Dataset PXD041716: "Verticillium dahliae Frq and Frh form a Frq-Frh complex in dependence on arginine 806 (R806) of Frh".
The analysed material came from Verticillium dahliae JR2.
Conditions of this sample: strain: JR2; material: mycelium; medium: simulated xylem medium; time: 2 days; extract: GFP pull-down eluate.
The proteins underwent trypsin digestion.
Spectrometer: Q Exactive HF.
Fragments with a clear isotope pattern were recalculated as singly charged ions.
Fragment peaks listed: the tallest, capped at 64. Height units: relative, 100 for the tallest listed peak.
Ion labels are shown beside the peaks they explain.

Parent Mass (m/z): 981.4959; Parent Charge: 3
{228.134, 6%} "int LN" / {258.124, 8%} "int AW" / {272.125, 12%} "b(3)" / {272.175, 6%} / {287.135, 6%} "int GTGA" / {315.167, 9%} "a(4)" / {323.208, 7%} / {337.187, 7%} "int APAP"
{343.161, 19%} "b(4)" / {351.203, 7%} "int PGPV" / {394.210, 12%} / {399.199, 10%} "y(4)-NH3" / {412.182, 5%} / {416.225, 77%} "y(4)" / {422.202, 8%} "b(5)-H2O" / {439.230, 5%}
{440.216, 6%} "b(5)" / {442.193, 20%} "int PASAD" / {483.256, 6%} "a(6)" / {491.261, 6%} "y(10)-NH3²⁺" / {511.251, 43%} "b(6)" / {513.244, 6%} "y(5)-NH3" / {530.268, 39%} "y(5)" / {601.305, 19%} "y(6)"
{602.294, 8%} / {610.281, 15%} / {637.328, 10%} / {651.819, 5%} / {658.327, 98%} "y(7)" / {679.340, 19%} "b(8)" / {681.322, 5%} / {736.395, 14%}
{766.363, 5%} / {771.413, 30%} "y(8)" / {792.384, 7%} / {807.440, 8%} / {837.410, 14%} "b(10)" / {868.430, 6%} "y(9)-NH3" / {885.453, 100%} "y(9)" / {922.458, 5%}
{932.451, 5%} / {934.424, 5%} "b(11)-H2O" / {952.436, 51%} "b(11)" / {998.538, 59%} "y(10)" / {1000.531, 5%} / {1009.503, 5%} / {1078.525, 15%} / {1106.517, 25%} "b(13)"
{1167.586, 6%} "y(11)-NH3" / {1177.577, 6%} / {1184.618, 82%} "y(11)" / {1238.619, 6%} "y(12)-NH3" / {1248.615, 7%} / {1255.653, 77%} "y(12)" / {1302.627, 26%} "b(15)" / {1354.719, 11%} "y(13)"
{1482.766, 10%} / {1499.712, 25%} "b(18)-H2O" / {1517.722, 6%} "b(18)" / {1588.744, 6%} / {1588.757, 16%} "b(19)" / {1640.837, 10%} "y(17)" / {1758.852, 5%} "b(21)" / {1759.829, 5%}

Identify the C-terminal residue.
Arginine [R].

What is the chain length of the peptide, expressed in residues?
A total of 32 residues.

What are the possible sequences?
VGDAPAPASADPGPVGTGAVAWLNLGANPGSR
P(correct): 99%
Next best: none found

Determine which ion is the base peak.
m/z 885.453 is labelled y(9), which refers to the last 9 residues (NLGANPGSR), charge 1+.